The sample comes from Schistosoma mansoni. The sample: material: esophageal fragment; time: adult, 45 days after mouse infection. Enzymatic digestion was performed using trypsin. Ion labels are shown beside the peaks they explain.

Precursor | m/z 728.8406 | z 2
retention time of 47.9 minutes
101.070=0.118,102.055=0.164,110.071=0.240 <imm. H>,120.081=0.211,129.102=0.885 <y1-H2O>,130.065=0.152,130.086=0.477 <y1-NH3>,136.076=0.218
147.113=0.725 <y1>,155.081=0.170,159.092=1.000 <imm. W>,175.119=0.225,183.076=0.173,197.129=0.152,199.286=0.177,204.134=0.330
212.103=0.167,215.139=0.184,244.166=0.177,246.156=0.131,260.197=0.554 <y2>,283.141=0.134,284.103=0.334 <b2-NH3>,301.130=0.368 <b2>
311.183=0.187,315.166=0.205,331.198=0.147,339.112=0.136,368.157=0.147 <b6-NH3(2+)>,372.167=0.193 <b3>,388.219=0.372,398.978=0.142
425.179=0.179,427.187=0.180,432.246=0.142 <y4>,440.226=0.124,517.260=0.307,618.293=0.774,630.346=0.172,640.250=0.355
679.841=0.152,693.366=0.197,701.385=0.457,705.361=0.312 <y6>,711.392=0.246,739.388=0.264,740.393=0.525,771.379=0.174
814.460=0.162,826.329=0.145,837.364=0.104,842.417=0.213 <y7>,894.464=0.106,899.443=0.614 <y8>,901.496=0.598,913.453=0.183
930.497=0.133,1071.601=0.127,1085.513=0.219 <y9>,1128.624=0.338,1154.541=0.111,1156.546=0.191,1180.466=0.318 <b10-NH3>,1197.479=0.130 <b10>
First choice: WNAWGHC(cam)IGDIK - almost certain
Mods: carbamidomethylation on C7 | Chemical formula: C66H93N19O17S | Matched intensity: 40% | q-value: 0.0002 | Order taken from the database: W1-N2, C7-I8, G9-D10
Apparently also in the isolation window: EAGAGGLSIAIEGPSK (2+), giving 331.198 = y3 | 388.219 = y4 | 517.260 = y5 | 630.346 = y6 | 701.385 = y7 | 901.496 = y9 | 1071.601 = y11 | 1128.624 = y12